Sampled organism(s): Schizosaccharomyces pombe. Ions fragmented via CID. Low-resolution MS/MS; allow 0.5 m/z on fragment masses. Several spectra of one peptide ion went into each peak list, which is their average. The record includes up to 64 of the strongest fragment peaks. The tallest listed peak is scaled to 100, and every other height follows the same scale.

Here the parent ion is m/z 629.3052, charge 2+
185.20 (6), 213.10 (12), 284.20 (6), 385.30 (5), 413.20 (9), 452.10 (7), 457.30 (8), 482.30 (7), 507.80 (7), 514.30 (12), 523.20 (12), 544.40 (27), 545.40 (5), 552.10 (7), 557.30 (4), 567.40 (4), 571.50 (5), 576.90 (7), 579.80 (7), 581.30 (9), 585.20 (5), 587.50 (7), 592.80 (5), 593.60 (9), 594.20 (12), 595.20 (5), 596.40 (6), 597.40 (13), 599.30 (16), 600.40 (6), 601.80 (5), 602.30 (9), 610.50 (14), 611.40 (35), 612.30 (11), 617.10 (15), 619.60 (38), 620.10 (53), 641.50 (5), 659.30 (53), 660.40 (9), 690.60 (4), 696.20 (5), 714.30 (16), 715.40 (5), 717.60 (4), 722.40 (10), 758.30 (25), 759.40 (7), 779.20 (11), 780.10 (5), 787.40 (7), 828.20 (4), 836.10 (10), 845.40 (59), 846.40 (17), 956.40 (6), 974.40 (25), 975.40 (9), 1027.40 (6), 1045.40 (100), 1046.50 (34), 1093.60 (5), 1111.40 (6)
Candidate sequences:
  VLAESVDSYM(+15.99)K | high
Molecular formula: C54H88N12O20S
Calculated monoisotopic mass: 1256.5959 Da
Matched intensity: 66%
Bond coverage: 9 of 10
Peak labels:
457.30  y3+
544.40  y4+
659.30  y5+
758.30  y6+
845.40  y7+
974.40  y8+
1045.40  y9+
523.20  y9++
579.80  y10++
213.10  b2+
284.20  b3+
413.20  b4+
599.30  b6+
714.30  b7+
1111.40  b10+
956.40  y8-H2O+
1027.40  y9-H2O+
514.30  y9-H2O++
482.30  b5-H2O+
581.30  b6-H2O+
1093.60  b10-H2O+
185.20  a2+
385.30  a4+
620.10  p-H2O++
545.40  y4+ isotope
600.40  b6+ isotope
660.40  y5+ isotope
715.40  b7+ isotope
759.40  y6+ isotope
846.40  y7+ isotope
975.40  y8+ isotope
1046.50  y9+ isotope